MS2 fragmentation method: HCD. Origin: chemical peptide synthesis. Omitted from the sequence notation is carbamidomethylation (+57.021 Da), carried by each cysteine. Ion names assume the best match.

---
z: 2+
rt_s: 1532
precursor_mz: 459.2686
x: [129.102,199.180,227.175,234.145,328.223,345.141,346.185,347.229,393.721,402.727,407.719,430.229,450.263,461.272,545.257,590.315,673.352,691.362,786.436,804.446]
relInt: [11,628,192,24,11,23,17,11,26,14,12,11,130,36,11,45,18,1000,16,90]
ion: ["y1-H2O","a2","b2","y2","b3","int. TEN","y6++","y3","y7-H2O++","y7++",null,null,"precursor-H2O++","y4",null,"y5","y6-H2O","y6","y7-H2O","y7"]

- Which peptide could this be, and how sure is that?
  LITENLSK
Conf.: 99%

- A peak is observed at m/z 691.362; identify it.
  m/z 691.362 corresponds to y6, i.e. the last 6 residues (TENLSK), charge 1+.

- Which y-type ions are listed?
  y2, y3, y4, y5, y6 and y7.

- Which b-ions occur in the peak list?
  b2 and b3.